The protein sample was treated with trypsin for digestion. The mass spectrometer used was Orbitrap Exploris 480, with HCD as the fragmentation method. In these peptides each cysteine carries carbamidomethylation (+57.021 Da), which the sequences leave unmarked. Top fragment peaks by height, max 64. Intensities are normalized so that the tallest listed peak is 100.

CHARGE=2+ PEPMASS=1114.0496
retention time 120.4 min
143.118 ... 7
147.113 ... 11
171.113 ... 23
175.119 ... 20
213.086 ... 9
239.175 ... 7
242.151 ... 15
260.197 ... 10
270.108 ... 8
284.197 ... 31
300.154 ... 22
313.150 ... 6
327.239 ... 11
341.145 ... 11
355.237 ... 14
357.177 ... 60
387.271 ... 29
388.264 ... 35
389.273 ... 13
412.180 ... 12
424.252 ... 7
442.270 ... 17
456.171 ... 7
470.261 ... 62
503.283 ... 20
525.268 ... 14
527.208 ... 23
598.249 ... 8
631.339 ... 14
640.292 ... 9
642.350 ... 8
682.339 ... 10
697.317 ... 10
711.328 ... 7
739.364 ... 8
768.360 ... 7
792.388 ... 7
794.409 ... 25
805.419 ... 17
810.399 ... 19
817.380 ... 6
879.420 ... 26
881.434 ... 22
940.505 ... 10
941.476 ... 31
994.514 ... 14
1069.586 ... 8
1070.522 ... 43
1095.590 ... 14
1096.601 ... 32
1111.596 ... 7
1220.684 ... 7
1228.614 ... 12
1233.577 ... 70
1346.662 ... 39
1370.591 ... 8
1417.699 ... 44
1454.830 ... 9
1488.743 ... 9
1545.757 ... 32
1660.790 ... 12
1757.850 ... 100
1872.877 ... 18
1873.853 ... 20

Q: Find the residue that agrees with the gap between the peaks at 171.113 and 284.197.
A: Measured gap 113.084 versus residue mass 113.084: a match to leucine or isoleucine (L/I).

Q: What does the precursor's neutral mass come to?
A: The neutral mass is 2226.085 Da, from (m/z − 1.00728) × 2.

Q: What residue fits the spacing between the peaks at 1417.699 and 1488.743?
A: A gap of 71.044 fits alanine (A), residue mass 71.037.

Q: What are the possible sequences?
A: IGIADPDGAALYEFYQN[Deamidated]GALK
Estimated confidence: 0.90

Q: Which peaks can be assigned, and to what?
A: a2 at 143.118; y1 at 147.113; b2 at 171.113; DP internal at 213.086; GIA internal at 242.151; y2 at 260.197; PDG internal at 270.108; b3 at 284.197; IAD internal at 300.154; a4 at 327.239; PDGA internal at 341.145; b4 at 355.237; GIAD internal at 357.177; PDGAA internal at 412.180; b5 at 470.261; y5 at 503.283; PDGAAL internal at 525.268; y6 at 631.339; b7 at 682.339; b8 at 739.364; b9-H2O at 792.388; y7 at 794.409; b9 at 810.399; y16 2+ at 879.420; b10 at 881.434; y8 at 941.476; b11 at 994.514; y9 at 1070.522; y10 at 1233.577; y11 at 1346.662; y12 at 1417.699; y13 at 1488.743; y14 at 1545.757; y15 at 1660.790; y16 at 1757.850; y17 at 1872.877

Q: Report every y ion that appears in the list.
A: y1, y2, y5, y6, y7, y8, y9, y10, y11, y12, y13, y14, y15, y16 and y17.

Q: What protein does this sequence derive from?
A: Cysteine synthase (cysB, Q1MHT9, Rhizobium johnstonii), residues 206 to 226 (shared; other genes: 15).

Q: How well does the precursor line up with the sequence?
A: Calculation gives m/z 1114.0495, hence an error of +0.1 ppm.

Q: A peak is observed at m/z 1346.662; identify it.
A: Assignment for m/z 1346.662: y11, i.e. the last 11 residues (LYEFYQNGALK), charge 1+.